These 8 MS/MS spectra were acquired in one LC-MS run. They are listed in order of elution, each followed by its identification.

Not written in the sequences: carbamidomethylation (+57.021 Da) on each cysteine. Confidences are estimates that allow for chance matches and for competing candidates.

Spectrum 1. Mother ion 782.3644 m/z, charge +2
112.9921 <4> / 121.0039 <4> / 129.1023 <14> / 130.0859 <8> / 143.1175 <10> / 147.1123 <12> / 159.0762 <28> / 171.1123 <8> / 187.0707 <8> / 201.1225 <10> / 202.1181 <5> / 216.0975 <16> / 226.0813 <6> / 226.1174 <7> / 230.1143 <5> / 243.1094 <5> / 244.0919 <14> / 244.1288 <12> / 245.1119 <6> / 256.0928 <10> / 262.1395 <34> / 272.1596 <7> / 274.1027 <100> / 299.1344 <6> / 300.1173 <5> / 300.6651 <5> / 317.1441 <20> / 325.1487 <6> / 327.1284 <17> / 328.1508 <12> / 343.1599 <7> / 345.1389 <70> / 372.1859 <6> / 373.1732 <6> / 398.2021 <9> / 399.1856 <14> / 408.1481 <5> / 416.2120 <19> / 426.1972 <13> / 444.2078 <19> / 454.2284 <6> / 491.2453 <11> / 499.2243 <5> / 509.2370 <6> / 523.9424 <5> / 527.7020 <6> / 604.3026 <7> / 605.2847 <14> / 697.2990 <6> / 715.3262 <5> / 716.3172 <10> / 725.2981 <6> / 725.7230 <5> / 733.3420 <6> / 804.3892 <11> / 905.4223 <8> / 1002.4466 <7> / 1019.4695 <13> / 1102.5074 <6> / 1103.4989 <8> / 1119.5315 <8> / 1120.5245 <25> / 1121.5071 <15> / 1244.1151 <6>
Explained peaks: 129.1023 y1-H2O, 130.0859 y1-NH3, 143.1175 internal AV-CO, 147.1123 y1, 159.0762 b2, 171.1123 internal AV, 187.0707 internal DA, 201.1225 internal VT, 202.1181 internal TQ-CO, 216.0975 internal TN, 230.1143 internal TQ, 243.1094 internal QN, 244.0919 internal QN(+0.98), 244.1288 y2-H2O, 245.1119 y2-NH3, 256.0928 b3-H2O, 262.1395 y2, 272.1596 internal AVT, 274.1027 b3, 317.1441 a4, 327.1284 b4-H2O, 343.1599 internal GDAV, 345.1389 b4, 372.1859 y3-H2O, 373.1732 y3-NH3, 416.2120 a5, 426.1972 b5-H2O, 444.2078 b5, 491.2453 y4, 605.2847 y5, 715.3262 y6-H2O, 716.3172 y6-NH3, 733.3420 y6, 804.3892 y7, 905.4223 y8, 1002.4466 y9-NH3, 1019.4695 y9, 1102.5074 y10-H2O, 1103.4989 y10-NH3, 1120.5245 y10
Proposed peptide: TGDAVTNTAQNTQN(+0.98)K, probability 0.98
Theoretical neutral mass: 1562.7172 Da

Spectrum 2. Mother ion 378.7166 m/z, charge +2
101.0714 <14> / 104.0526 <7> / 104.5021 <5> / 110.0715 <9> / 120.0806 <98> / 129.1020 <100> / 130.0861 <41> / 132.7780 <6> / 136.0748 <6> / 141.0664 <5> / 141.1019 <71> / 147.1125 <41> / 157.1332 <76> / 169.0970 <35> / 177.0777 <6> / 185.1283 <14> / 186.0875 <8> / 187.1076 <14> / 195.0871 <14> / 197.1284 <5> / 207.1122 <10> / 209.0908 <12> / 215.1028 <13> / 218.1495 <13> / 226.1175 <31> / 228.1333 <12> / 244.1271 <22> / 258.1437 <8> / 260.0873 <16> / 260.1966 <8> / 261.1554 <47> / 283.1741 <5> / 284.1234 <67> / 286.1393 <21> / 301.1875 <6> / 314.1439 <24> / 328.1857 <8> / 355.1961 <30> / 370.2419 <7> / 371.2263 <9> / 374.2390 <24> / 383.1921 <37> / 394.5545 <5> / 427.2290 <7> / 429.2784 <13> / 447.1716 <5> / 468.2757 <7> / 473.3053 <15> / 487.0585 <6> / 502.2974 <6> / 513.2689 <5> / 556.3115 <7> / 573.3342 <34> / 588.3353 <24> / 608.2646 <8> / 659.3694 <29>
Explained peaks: 129.1020 y1-H2O, 130.0861 y1-NH3, 141.1019 a2, 147.1125 y1, 169.0970 b2, 244.1271 y2-NH3, 261.1554 y2, 284.1234 b3, 286.1393 internal ADV, 328.1857 internal DVL, 355.1961 a4, 374.2390 y3, 383.1921 b4, 473.3053 y4, 588.3353 y5, 659.3694 y6
Proposed peptide: PADVLNK, probability 0.99
Theoretical neutral mass: 755.4178 Da

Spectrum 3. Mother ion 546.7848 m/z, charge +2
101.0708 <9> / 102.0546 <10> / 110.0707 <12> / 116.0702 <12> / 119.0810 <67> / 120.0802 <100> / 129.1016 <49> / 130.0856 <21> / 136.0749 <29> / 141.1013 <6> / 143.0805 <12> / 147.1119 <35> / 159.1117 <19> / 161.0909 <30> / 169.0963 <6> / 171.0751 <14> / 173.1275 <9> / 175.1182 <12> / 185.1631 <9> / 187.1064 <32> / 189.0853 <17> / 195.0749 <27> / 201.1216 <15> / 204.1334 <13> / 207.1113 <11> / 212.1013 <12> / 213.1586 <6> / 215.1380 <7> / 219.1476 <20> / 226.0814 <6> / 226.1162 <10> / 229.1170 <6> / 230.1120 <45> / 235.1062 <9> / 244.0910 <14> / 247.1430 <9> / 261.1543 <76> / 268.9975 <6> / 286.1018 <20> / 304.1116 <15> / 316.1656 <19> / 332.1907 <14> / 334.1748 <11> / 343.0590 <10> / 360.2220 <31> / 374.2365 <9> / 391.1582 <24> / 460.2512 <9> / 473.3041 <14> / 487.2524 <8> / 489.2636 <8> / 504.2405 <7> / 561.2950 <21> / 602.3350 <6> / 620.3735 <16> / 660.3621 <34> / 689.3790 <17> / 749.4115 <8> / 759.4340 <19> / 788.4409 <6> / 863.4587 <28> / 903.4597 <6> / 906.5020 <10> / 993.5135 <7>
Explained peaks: 129.1016 y1-H2O, 130.0856 y1-NH3, 147.1119 y1, 161.0909 a2, 171.0751 b2-H2O, 189.0853 b2, 261.1543 y2, 286.1018 b3-H2O, 304.1116 b3, 374.2365 y3, 489.2636 y4, 689.3790 y6, 788.4409 y7
Proposed peptide: TSDVSIDLNK isolated at M+1, probability 0.99
Theoretical neutral mass: 1090.5506 Da

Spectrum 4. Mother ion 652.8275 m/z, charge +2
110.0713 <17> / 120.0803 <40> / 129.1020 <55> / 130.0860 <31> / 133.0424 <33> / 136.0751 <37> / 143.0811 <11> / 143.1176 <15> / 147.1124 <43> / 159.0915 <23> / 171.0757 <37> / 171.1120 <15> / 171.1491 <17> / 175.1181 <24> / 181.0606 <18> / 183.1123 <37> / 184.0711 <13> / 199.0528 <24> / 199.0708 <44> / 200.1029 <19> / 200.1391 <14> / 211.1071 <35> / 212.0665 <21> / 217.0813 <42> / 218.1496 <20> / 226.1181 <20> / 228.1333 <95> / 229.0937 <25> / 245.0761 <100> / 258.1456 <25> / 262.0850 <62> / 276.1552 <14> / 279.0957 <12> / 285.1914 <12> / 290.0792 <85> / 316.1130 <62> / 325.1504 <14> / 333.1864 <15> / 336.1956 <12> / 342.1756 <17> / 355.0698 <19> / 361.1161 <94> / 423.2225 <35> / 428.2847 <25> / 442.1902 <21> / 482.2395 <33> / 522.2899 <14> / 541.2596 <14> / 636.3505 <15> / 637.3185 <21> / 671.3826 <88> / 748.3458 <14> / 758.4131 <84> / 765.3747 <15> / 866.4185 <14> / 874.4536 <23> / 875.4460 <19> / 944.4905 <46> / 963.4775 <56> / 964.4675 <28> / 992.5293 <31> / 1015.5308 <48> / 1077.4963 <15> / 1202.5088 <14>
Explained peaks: 129.1020 y1-H2O, 130.0860 y1-NH3, 147.1124 y1, 200.1391 y2-H2O, 217.0813 a2, 218.1496 y2, 245.0761 b2, 316.1130 b3, 428.2847 y4, 874.4536 y8
Proposed peptide: DEAITEESPLAK isolated at M+2, probability 0.95
Theoretical neutral mass: 1301.6351 Da

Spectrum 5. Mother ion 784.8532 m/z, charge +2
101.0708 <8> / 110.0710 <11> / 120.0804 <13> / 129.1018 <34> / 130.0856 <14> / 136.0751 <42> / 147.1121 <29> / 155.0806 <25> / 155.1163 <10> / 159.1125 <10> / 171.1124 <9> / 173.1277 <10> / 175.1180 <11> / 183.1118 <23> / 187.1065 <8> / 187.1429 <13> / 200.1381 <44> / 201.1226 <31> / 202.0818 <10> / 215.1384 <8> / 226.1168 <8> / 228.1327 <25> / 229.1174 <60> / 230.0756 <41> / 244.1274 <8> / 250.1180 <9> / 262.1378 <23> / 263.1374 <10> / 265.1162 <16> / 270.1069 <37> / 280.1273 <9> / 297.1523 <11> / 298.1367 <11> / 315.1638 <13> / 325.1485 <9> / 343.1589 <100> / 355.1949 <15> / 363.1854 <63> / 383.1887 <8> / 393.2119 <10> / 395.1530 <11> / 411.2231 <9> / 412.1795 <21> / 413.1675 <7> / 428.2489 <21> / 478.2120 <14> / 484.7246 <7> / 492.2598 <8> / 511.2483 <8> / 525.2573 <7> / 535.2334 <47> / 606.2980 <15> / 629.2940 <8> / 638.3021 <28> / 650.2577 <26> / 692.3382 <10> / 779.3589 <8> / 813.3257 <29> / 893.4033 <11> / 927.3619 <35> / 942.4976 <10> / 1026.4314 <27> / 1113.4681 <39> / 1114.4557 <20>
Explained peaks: 129.1018 y1-H2O, 130.0856 y1-NH3, 136.0751 Y immonium, 147.1121 y1, 159.1125 internal SV-CO, 187.1065 internal SV, 200.1381 internal NL-CO, 201.1226 a2, 202.0818 internal DN-CO, 228.1327 internal NL, 229.1174 b2, 230.0756 internal DN, 244.1274 y2-H2O, 262.1378 y2, 315.1638 a3, 325.1485 b3-H2O, 343.1589 b3, 363.1854 y3, 478.2120 y4, 535.2334 y5, 650.2577 y6, 813.3257 y7, 927.3619 y8, 1026.4314 y9, 1113.4681 y10
Proposed peptide: IDNLSVNYDGN(+0.98)TDK, probability 0.99
Theoretical neutral mass: 1567.7002 Da

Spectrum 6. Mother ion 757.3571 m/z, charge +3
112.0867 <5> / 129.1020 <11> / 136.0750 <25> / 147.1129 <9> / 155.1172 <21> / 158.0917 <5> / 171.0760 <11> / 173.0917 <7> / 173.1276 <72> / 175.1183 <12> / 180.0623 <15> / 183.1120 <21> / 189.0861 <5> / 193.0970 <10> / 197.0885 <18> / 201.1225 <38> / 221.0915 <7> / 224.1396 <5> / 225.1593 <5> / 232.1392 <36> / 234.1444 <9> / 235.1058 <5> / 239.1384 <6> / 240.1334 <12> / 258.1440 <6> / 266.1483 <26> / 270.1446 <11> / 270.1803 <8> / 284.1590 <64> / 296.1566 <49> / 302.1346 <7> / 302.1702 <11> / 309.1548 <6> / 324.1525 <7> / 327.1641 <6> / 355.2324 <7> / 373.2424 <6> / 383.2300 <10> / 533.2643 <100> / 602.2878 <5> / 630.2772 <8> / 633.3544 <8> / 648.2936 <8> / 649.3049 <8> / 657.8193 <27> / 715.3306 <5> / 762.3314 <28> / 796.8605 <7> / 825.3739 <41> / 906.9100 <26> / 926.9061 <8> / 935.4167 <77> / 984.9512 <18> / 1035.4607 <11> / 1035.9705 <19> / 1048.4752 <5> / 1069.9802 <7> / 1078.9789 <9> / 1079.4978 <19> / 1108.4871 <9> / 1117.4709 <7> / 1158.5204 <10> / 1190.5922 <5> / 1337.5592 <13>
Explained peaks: 112.0867 R-NH3 immonium, 136.0750 Y immonium, 158.0917 y1-NH3, 171.0760 internal ST-H2O, 173.0917 internal TA, 173.1276 a2, 175.1183 y1, 183.1120 b2-H2O, 189.0861 internal ST, 193.0970 internal GY-CO, 201.1225 b2, 221.0915 internal GY, 232.1392 y2, 240.1334 internal TVG-H2O, 258.1440 internal TVG, 284.1590 b3-H2O, 302.1346 internal TAE, 302.1702 b3, 383.2300 b4-H2O, 533.2643 y5, 630.2772 y6-H2O, 648.2936 y6, 649.3049 y12-NH3^2, 657.8193 y12^2, 715.3306 y13^2, 762.3314 y7, 796.8605 y14^2, 825.3739 y15^2, 906.9100 y16^2, 926.9061 y17-NH3^2, 935.4167 y17^2, 984.9512 y18^2, 1035.4607 y19^2, 1035.9705 y19^2 M+1, 1048.4752 b20^2, 1069.9802 y20-H2O^2, 1078.9789 y20^2, 1158.5204 y11
Proposed peptide: ISTVGYGYDRPIADNN(+0.98)TAEGR, probability 0.95
Theoretical neutral mass: 2269.0611 Da

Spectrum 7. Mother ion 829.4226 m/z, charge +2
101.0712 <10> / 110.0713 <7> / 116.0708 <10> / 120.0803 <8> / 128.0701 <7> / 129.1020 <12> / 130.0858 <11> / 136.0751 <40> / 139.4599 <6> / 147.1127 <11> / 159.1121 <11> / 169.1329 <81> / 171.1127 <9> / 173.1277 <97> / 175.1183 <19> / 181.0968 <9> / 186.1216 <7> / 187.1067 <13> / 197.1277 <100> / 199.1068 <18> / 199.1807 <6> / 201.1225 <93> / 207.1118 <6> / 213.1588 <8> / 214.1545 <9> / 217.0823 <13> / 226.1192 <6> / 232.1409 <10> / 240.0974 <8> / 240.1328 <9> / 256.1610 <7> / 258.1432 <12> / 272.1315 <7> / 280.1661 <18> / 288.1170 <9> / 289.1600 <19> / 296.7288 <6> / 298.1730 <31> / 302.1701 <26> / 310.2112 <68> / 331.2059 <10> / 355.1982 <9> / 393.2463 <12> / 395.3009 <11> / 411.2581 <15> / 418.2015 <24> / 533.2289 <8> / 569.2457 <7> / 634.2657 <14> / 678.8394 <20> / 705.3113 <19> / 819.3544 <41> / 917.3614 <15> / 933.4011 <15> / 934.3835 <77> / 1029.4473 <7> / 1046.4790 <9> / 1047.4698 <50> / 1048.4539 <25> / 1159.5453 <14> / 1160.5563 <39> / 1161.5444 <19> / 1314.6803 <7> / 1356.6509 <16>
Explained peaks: 169.1329 internal PV-CO, 171.1127 internal TP-CO, 173.1277 a2, 175.1183 y1, 181.0968 internal TP-H2O, 197.1277 internal PV, 199.1068 internal TP, 201.1225 b2, 213.1588 internal VL, 217.0823 internal TD, 272.1315 y2-NH3, 280.1661 internal VTP-H2O, 288.1170 internal ATD, 289.1600 y2, 298.1730 internal VTP, 302.1701 b3, 310.2112 internal PVL, 411.2581 internal TPVL, 418.2015 y3, 533.2289 y4, 678.8394 y12^2, 705.3113 y6, 819.3544 y7, 917.3614 y8-NH3, 934.3835 y8, 1029.4473 y9-H2O, 1047.4698 y9, 1160.5563 y10
Proposed peptide: TVTPVLLN(+0.98)NATDENR, probability 0.98
Theoretical neutral mass: 1656.8319 Da

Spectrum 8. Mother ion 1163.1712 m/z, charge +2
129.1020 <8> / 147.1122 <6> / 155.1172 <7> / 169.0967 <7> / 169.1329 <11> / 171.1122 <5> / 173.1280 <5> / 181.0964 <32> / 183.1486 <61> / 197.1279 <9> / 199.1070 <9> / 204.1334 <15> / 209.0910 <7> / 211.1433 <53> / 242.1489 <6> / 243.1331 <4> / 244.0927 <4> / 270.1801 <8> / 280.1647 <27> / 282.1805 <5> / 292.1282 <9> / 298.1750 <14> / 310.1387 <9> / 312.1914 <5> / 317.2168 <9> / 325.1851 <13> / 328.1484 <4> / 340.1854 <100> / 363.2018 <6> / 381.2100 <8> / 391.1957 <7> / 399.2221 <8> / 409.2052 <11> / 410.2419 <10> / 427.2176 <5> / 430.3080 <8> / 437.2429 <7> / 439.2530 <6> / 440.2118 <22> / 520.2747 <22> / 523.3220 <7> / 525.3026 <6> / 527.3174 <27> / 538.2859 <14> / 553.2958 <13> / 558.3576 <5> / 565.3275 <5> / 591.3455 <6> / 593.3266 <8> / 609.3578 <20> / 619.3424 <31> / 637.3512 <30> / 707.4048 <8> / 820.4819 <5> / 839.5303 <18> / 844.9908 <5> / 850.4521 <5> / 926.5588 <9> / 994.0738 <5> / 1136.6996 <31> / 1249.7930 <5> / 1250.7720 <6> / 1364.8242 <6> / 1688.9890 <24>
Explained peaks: 129.1020 y1-H2O, 147.1122 y1, 169.0967 internal PA, 169.1329 internal VP-CO, 171.1122 internal IG, 181.0964 internal PT-H2O, 183.1486 a2, 197.1279 internal VP, 199.1070 internal PT, 204.1334 y2, 211.1433 b2, 242.1489 internal LQ, 243.1331 internal IE, 244.0927 internal QD, 280.1647 internal PTV-H2O, 282.1805 internal PAL, 298.1750 internal PTV, 310.1387 internal EPT-H2O, 312.1914 a3, 317.2168 y3, 325.1851 internal PVQ, 328.1484 internal EPT, 340.1854 b3, 427.2176 internal EPTV, 437.2429 b4, 439.2530 internal DLPL, 440.2118 internal PVQD, 520.2747 b5-H2O, 523.3220 internal PALQL, 538.2859 b5, 553.2958 internal PVQDL, 558.3576 y5, 609.3578 a6, 619.3424 b6-H2O, 637.3512 b6, 839.5303 y8, 844.9908 y16^2, 926.5588 y9, 1136.6996 y11, 1249.7930 y12, 1688.9890 y16
Proposed peptide: PIEPTVPVQDLPLSPALQLIGK, probability 0.99
Theoretical neutral mass: 2324.3355 Da

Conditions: The peptides come from proteins digested with trypsin. Mass spectrometer Q Exactive, fragmentation HCD.